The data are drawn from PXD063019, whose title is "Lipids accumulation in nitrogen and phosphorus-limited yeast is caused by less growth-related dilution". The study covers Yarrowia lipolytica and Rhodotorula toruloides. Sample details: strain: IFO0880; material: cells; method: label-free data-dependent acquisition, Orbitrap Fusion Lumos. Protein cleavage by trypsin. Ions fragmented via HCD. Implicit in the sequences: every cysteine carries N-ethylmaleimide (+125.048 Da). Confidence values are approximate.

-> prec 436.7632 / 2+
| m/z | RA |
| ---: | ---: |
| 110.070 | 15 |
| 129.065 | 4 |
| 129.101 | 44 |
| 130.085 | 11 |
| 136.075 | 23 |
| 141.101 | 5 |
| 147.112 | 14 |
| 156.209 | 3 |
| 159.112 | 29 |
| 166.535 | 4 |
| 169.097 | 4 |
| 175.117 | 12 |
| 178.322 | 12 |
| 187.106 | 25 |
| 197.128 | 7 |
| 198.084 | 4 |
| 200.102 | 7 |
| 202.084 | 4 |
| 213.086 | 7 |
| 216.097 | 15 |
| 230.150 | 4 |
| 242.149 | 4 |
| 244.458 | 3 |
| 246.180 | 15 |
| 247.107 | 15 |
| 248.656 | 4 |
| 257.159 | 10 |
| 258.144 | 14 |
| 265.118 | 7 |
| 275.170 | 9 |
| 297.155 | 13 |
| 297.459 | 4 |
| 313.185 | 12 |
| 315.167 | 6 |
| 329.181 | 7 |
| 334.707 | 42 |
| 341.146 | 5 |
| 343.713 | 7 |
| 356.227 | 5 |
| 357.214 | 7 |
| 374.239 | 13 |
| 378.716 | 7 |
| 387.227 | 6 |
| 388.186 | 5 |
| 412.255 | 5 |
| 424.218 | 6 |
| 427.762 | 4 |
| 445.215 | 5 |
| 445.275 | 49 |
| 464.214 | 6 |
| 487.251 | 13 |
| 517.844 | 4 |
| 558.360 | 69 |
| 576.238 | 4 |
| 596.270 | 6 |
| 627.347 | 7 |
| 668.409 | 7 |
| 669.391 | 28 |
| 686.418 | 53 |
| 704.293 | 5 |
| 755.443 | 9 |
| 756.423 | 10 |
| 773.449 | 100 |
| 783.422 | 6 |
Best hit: VSQLAQVK
Probability correct: 0.99
Runners-up: none in contention
Modifications: none | Chemical formula: C38H69N11O12 | Calculated mass: 871.5127 Da | Precursor mass error: -1.0 ppm | Precursor neutral mass: 871.512 Da | Stretches of unproven order: none
Marked peaks:
773.449	y7
558.360	y5
686.418	y6
445.275	y4
129.101	y1-18
159.112	a2
669.391	y6-17
187.106	b2
246.180	y2
216.097	internal-SQ
147.112	y1
297.155	b3-18
374.239	y3
313.185	internal-QLA
130.085	y1-17
756.423	y7-17
755.443	y7-18
627.347	b6
357.214	y3-17
329.181	internal-SQL
343.713	y6(2+)
200.102	internal-AQ
378.716	y7-17(2+)
387.227	y7(2+)
315.167	b3
412.255	internal-LAQV
356.227	y3-18
427.762	precursor-18(2+)
242.149	internal-QL
169.097	b2-18